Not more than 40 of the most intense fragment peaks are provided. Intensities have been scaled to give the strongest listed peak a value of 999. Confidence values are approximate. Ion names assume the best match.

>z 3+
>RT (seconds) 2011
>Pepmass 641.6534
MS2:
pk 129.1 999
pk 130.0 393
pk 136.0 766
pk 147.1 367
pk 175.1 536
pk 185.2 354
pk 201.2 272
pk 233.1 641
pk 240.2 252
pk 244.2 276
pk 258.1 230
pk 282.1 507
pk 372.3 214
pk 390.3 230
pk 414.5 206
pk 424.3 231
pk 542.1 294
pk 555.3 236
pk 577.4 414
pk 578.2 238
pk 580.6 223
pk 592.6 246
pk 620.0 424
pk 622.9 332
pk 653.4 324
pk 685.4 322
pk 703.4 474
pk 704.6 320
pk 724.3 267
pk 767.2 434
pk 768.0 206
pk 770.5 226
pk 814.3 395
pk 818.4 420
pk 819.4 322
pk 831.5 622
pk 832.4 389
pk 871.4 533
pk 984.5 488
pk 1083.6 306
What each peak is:
  175.1 y1 +R
  703.4 y7
  818.4 y8 +D
  555.3 y10++ +YQ
  620.0 y11++ +E
  244.2 b2 +KD
  685.4 b6
  814.3 b7 +E
  258.1 y2-H2O
  372.3 y3-NH3
  136.0 imm. Y
Best match: KDAEIQEYQDSGAVLTR
Chance of being right: 90%
Modifications: none
Calculated mass: 1921.9381 Da
Error: +0.1 ppm
Intensity explained: 29%
Backbone bonds with an ion: 6 of 16
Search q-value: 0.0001
Observed mass: 1921.938 Da

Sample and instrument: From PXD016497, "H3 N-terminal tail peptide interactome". Source organism: Xenopus laevis. Experimental condition: material: egg extract; extract: biotinylated H3.3 N-terminal tail peptide pull-down, streptavidin beads. Protease used: trypsin. These are HCD spectra acquired on Orbitrap Fusion. The fragment scans are low resolution (about ±0.5 m/z).